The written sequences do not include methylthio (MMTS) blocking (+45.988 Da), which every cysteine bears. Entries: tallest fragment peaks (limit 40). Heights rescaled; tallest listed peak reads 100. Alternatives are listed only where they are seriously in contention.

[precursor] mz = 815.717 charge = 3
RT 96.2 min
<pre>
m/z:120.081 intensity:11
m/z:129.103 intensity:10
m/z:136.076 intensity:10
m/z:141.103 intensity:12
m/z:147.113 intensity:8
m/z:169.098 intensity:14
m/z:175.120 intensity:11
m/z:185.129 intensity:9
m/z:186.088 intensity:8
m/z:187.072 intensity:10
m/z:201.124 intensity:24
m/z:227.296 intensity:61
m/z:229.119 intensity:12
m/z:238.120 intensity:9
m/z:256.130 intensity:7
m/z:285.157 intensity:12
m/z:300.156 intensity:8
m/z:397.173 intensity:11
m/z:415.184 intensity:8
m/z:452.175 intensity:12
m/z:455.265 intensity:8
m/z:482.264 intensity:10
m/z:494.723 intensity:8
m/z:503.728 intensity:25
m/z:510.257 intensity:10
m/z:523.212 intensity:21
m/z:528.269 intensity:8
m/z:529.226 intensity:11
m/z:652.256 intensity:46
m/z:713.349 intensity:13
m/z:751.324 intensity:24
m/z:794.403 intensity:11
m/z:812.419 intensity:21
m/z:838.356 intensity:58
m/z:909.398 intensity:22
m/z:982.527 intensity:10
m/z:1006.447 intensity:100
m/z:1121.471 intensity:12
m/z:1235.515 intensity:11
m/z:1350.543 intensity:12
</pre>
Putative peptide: EVEGIGQVVALDNDPASVEACQR 0.99
Theoretical neutral mass: 2444.1312 Da
Cleavages seen: 17 of 22
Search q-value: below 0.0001
Stretches of unproven order: E1-V2, E3-G4, G6-Q7, V9-A10, C21-Q22
Peak identities:
| m/z | ion |
|---|---|
| 1006.447 | y9 |
| 838.356 | y7 |
| 652.256 | y5 |
| 503.728 | y9++ |
| 751.324 | y6 |
| 201.124 | a2 |
| 909.398 | y8 |
| 812.419 | b8 |
| 523.212 | y4 |
| 169.098 | int. PA |
| 713.349 | b7 |
| 141.103 | int. PA-CO |
| 1350.543 | y12 |
| 285.157 | int. GQV |
| 452.175 | y3 |
| 1121.471 | y10 |
| 229.119 | b2 |
| 794.403 | b8-H2O |
| 1235.515 | y11 |
| 175.120 | y1 |
| 397.173 | b4-H2O |
| 510.257 | b5-H2O |
| 982.527 | b10 |
| 187.072 | int. EG |
| 185.129 | int. AL |
| 238.120 | int. PAS-H2O |
| 415.184 | b4 |
| 528.269 | b5 |
| 186.088 | int. GQ |
| 494.723 | y9-H2O++ |
| 300.156 | int. EGI |
| 256.130 | int. PAS |

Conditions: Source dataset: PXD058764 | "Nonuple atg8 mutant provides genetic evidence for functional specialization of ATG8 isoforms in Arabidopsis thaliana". Material from Arabidopsis thaliana was analysed. Digestion enzyme: trypsin. Peptides were fragmented with HCD and the spectra were recorded on Orbitrap Exploris 480.